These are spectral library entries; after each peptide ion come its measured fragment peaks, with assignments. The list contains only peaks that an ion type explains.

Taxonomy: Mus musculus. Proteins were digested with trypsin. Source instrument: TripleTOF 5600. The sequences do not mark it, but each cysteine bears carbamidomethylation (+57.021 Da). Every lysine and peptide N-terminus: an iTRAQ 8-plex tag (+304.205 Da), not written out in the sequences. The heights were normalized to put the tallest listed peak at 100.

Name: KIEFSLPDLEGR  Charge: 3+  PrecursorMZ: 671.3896
158.091:15 = y1-NH3
175.118:21 = y1
232.140:62 = y2
305.210:23 = intact tag
326.172:14 = LPD internal
369.257:46 = b1(2+)
474.267:100 = y4
490.317:28 = b3(2+)
589.292:16 = y5
598.360:15 = b5-H2O(2+)
686.351:10 = y6
799.438:12 = y7
850.589:16 = b2
886.477:22 = y8
1033.526:45 = y9
1126.713:11 = b4
1162.564:25 = y10
1213.736:28 = b5
1275.661:40 = y11
1308.797:14 = b6-H2O
1326.815:11 = b6
1538.898:19 = b8
Confidence: 99%